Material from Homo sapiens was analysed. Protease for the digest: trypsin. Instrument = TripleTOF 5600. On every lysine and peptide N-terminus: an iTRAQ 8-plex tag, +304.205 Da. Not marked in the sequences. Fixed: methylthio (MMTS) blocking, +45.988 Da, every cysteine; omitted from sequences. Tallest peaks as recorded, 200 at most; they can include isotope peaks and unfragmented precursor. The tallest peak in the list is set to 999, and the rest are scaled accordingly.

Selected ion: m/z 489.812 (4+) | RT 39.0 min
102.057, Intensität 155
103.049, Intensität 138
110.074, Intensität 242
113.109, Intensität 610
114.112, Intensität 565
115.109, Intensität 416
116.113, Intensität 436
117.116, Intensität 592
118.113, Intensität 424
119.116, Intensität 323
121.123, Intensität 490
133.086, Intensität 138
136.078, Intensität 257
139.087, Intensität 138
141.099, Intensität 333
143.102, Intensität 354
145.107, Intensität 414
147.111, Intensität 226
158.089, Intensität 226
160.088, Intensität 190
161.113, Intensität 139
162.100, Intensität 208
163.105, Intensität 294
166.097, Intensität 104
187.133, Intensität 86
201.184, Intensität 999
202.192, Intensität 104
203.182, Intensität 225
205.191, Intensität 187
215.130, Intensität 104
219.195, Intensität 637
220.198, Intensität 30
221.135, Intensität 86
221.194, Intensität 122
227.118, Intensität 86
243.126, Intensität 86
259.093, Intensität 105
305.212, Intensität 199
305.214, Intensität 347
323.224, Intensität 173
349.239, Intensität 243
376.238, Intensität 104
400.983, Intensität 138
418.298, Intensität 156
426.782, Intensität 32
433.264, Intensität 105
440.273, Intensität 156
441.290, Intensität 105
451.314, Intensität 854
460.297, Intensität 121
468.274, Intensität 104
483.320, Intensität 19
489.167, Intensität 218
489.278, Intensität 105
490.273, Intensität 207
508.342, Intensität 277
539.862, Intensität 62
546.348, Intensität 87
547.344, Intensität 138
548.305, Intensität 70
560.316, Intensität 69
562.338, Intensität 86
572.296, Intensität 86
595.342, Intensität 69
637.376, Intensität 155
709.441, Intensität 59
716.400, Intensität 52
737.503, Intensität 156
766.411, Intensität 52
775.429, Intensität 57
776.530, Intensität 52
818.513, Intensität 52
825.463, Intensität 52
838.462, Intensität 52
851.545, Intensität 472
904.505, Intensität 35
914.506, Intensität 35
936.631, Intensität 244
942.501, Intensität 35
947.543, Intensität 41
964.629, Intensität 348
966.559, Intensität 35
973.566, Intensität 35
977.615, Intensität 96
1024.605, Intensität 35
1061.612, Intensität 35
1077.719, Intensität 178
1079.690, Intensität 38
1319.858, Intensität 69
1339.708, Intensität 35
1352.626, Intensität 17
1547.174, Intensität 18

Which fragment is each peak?
451.314: y1
508.342: y2
637.376: y3
766.411: y4
737.503: b1
851.545: b2
964.629: b3
1077.719: b4
1319.858: b6
936.631: a3
305.212: tag ion
113.109: reporter
114.112: reporter
115.109: reporter
116.113: reporter
117.116: reporter
118.113: reporter
119.116: reporter

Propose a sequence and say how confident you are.
* KNIILEEGK [99%]